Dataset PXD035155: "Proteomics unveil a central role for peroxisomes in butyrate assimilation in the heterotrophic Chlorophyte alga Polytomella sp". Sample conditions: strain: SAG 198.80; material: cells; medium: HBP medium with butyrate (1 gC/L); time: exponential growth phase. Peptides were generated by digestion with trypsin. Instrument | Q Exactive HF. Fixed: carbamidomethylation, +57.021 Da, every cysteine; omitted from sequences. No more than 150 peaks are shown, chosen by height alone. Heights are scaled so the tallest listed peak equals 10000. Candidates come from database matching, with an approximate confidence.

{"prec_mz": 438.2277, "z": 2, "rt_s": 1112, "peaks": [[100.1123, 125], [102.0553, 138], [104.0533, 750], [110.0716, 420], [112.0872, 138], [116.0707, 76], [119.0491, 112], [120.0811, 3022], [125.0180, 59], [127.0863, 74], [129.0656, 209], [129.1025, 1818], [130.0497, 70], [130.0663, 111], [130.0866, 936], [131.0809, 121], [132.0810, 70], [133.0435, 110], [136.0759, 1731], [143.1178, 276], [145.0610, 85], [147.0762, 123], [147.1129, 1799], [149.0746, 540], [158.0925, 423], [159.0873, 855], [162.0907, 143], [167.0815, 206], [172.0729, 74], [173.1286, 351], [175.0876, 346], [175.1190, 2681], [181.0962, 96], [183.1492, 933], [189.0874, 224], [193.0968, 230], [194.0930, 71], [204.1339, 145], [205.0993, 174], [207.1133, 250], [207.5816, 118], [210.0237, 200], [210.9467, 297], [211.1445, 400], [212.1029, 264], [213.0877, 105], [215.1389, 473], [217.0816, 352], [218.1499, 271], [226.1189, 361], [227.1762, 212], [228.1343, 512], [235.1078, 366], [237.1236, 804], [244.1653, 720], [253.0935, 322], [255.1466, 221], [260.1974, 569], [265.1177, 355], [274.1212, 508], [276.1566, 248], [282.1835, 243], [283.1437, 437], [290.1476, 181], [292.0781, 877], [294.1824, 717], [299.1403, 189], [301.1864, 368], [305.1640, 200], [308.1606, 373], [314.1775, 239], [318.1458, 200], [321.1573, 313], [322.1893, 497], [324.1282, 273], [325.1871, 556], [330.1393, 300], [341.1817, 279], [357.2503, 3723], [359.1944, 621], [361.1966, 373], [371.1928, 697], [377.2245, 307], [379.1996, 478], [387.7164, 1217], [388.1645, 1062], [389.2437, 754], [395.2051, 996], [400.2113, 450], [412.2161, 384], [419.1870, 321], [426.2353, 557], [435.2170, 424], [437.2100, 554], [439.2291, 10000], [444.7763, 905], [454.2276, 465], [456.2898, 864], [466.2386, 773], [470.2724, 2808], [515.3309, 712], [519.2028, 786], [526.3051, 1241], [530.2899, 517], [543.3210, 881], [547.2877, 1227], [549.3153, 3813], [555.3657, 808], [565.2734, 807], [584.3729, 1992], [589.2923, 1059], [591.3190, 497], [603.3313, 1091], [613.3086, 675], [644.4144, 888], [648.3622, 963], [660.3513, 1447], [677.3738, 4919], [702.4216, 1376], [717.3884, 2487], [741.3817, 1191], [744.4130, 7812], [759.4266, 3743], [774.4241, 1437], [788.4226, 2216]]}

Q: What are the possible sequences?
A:
  MCLNPIK	0.95

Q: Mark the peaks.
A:
m/z 147.11: y1
m/z 260.20: y2
m/z 357.25: y3
m/z 584.37: y5
m/z 744.41: y6
m/z 292.08: b2
m/z 519.20: b4
m/z 129.10: y1-H2O
m/z 130.09: y1-NH3
m/z 325.19: internal LNP
m/z 388.16: internal CLN
m/z 104.05: imm(M)
m/z 133.04: imm(C(cam))

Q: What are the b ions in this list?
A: b2 and b4.